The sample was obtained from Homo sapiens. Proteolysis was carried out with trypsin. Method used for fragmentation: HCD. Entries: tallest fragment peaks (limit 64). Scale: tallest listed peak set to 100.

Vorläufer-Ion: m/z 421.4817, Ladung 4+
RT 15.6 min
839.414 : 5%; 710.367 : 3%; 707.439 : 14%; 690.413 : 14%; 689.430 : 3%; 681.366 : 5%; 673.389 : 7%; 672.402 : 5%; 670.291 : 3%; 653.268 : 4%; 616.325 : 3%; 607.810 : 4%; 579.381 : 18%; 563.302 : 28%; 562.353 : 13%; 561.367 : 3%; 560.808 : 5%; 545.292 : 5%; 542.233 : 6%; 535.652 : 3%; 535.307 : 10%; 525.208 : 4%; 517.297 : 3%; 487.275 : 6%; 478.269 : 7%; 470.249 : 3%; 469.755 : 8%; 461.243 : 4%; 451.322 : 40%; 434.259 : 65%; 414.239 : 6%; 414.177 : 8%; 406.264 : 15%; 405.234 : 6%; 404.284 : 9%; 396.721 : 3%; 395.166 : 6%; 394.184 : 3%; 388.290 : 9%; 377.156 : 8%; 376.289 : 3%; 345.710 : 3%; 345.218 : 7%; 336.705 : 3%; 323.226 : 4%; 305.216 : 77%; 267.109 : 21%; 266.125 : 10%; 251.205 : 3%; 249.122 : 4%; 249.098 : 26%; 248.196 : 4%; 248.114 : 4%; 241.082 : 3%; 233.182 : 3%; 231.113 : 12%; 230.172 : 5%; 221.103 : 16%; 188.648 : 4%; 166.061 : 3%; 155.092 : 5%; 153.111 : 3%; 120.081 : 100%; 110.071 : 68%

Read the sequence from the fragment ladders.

Precursor neutral mass is 1681.898 Da (m/z 421.4817, charge state 4+).

Here is the y series, read from the C-terminus and starting from water plus a proton (19.018):
y1 451.322: +432.304 = K(+304.21)
y2 579.381: +128.059 = Q
y3 707.439: +128.058 = Q
From the end of the y ladder to the whole peptide (MH+): 975.47 = residues not identified by this step

b-ion series, N-terminus onward, starting at 1.007 (a proton):
b1 434.259: +433.252 = E with the terminal +304.21
b2 563.302: +129.043 = E
b3 710.367: +147.065 = F
b4 839.414: +129.047 = E

The complement of y 707.439 lies 137.06 from b 839.414: H

(+304.21)-EEFEHQQK(+304.21), calculated mass 1681.892 Da, is the peptide that was matched.

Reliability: 99%
Fragment annotation: 451.322 (y1+) | 579.381 (y2+) | 707.439 (y3+) | 487.275 (y5++) | 560.808 (y6++) | 434.259 (b1+) | 563.302 (b2+) | 710.367 (b3+) | 839.414 (b4+) | 561.367 (y2-H2O+) | 562.353 (y2-NH3+) | 689.430 (y3-H2O+) | 690.413 (y3-NH3+) | 345.710 (y3-NH3++) | 414.239 (y4-NH3++) | 478.269 (y5-H2O++) | 616.325 (y7-H2O++) | 545.292 (b2-H2O+) | 406.264 (a1+) | 535.307 (a2+) | 249.098 (int EH-H2O) | 266.125 (int HQ) | 267.109 (int EH) | 377.156 (int EHQ-H2O) | 394.184 (int HQQ) | 395.166 (int EHQ) | 414.177 (int FEH) | 110.071 (immonium H) | 120.081 (immonium F) | 305.216 (tag ion)